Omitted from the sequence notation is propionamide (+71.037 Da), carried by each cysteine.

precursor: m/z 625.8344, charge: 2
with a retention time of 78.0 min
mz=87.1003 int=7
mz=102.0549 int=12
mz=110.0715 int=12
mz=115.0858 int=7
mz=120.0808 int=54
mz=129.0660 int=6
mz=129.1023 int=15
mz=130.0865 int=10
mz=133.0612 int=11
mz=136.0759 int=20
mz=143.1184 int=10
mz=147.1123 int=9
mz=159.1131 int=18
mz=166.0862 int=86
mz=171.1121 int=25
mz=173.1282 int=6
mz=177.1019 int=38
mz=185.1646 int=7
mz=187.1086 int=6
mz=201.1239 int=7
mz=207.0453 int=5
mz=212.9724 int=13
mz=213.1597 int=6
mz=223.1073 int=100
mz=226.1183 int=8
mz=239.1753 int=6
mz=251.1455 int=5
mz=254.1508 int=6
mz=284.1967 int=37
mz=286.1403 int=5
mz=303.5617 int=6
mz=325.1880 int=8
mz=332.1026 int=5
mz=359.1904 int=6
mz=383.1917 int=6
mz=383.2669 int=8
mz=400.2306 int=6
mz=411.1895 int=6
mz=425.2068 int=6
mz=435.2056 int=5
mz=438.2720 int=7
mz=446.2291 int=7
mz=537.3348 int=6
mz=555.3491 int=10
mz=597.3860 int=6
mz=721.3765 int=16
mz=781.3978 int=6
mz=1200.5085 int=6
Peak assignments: y1 (166.0862), y2 (223.1073), b2 (171.1121), b3 (284.1967), b4 (383.2669), b6 (555.3491), b6-H2O (537.3348), a2 (143.1184), internal VT-CO (173.1282), internal LV-CO (185.1646), internal VT (201.1239), internal LV (213.1597), internal DGI (286.1403), internal VTAS (359.1904), imm(F) (120.0808)
Top hit: VALVTASTDGIGF
Chance of being right: 0.99
Modifications: none; Formula: C56H91N13O19; Monoisotopic mass: 1249.6554 Da; Bond coverage: 6 of 12; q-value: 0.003; Species: Bos taurus; Observed mass: 1249.654 Da; Order taken from the database: V1-A2, T5-A6, S7-I11

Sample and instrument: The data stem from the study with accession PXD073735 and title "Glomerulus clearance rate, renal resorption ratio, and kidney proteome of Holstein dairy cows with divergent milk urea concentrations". The sample was taken from Bos taurus. Experimental condition: strain: German Holstein; material: kidney cortex and medulla; medium: total mixed ration, 15% crude protein. The protease here was trypsin. What were the spectra measured on? Q Exactive HF.